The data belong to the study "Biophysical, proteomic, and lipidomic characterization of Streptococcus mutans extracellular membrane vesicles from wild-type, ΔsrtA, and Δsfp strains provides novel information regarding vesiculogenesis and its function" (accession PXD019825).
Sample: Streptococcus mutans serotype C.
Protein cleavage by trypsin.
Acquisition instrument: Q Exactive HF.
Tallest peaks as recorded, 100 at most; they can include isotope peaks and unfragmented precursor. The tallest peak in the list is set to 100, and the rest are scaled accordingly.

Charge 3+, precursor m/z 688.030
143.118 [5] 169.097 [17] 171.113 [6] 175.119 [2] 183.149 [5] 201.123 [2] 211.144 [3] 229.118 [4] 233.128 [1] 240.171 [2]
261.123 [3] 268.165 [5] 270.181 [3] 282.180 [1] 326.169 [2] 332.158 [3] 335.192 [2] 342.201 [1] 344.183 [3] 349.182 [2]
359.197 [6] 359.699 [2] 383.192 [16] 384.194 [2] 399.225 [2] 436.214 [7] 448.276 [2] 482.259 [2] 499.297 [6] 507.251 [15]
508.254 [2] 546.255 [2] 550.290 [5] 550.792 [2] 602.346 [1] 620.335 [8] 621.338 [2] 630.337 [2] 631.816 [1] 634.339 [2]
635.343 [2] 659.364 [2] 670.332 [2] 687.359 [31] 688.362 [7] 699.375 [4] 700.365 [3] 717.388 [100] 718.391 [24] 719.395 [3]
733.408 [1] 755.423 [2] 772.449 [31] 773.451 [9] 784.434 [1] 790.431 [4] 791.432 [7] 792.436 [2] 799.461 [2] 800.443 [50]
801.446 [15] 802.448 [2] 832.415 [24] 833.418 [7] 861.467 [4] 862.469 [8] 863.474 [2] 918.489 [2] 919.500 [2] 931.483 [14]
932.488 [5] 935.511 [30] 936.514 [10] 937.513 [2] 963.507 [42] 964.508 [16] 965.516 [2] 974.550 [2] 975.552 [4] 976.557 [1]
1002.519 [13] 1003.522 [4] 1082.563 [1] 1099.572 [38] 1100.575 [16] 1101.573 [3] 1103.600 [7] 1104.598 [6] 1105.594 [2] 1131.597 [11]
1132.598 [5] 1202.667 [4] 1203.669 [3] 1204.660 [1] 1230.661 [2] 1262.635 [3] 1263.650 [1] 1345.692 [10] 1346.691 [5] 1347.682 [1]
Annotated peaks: y(1) +R (175.119), y(3) +SS (349.182), y(4) +S (436.214), y(5) +A (507.251), y(6) +L (620.335), y(7) +P (717.388), y(7)^2+ (359.197), y(8) +D (832.415), y(9) +V (931.483), y(10) +A (1002.519), y(11) +P (1099.572), y(11)^2+ (550.290), y(12) +Y (1262.635), y(12)^2+ (631.816), b(4) (499.297), b(5) +M (630.337), b(6)^2+ +G (344.183), b(7) +I (800.443), b(8) +Y (963.507), b(8)^2+ (482.259), b(10) +PA (1131.597), b(11) +V (1230.661), b(12) +D (1345.692), y(3)-NH3 (332.158), y(7)-H2O (699.375), y(7)-NH3 (700.365), b(6)-NH3 (670.332), a(5) (602.346), a(7) (772.449), a(8) (935.511), a(10) (1103.600), internal PA (169.097), internal PL-CO (183.149), internal PL (211.144), internal YP-CO (233.128), internal YP (261.123), internal PAV (268.165), internal PLA (282.180), internal DPL (326.169), internal PAVD (383.192), y(7)^2+ isotope (359.699), internal PAVD isotope (384.194), y(5) isotope (508.254), y(11)^2+ isotope (550.792), y(6) isotope (621.338), y(7) isotope (718.391), y(7) 2nd isotope (719.395), a(7) isotope (773.451), b(7) isotope (801.446), b(7) 2nd isotope (802.448), y(8) isotope (833.418), y(9) isotope (932.488), a(8) isotope (936.514), a(8) 2nd isotope (937.513), b(8) isotope (964.508), b(8) 2nd isotope (965.516), y(10) isotope (1003.522), y(11) isotope (1100.575), y(11) 2nd isotope (1101.573), a(10) isotope (1104.598), a(10) 2nd isotope (1105.594), b(10) isotope (1132.598), b(12) isotope (1346.691)
Hits: {"RLTQMGIYPAVDPLASSSR": "confident"}
Bonds covered: 14 of 18
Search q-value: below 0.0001
Observed mass: 2061.068 Da
Probably mixed in: AVVELAGVADITSK (2+, m/z 686.89): b(2) (171.113), b(3) (270.181), y(3) (335.192), b(4) (399.225), y(4) (448.276), y(6) (634.339), y(7) (733.408), y(8) (790.431), y(9) (861.467), y(10) (974.550), y(12) (1202.667)